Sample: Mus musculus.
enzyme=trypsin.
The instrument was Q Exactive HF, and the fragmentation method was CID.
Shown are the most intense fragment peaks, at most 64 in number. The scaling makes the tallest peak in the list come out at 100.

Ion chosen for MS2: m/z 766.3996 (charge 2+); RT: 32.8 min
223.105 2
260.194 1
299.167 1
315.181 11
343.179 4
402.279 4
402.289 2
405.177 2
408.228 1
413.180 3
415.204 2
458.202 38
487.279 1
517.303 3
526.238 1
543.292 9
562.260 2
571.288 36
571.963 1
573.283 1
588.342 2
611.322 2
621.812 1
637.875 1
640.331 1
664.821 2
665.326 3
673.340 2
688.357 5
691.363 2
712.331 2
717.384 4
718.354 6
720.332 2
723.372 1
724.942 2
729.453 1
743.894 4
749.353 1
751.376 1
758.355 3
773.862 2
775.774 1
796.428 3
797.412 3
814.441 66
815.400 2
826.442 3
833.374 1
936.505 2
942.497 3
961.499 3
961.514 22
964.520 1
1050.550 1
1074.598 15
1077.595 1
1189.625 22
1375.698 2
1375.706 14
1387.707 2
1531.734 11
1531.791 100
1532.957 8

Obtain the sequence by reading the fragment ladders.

A neutral mass of 1530.785 Da follows from the precursor at m/z 766.3996 with charge 2+.

From a start of water plus a proton (19.018), the y ions read from the C-terminal end:
y 402.279: +383.261 = unidentified residues
y 517.303: +115.024 = D
y 588.342: +71.039 = A
y 717.384: +129.042 = E
y 814.441: +97.057 = P
y 961.514: +147.073 = F
y 1074.598: +113.084 = L/I
y 1189.625: +115.027 = D
y 1375.698: +186.073 = W
Last y ion to MH+: 156.09 = V with the terminal +57.02

b fragments, read from the N-terminus, starting with one proton (1.007):
b2 343.179: +342.172 = a mass that would fit R + W
b3 458.202: +115.023 = D
b4 571.288: +113.086 = L/I
b5 718.354: +147.066 = F
b6 815.400: +97.046 = P

So far the sequence reads (+57.02)-VWDLFPEAD[383.261 Da], with masses in place of the unread parts. Read L as L or I.

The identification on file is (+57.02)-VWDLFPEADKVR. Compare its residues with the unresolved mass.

- KVR: calculated 383.264, observed 383.261
The whole peptide comes to 1530.783 Da, against 1530.785 measured.

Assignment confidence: 90%
Peaks accounted for:
402.279 → y3
517.303 → y4
588.342 → y5
717.384 → y6
814.441 → y7
961.514 → y8
1074.598 → y9
1189.625 → y10
1375.698 → y11
688.357 → y11^2
343.179 → b2
458.202 → b3
571.288 → b4
718.354 → b5
815.400 → b6
796.428 → y7-18
797.412 → b6-18
315.181 → a2
543.292 → a4
1531.791 → parent
640.331 → internal-PEADKV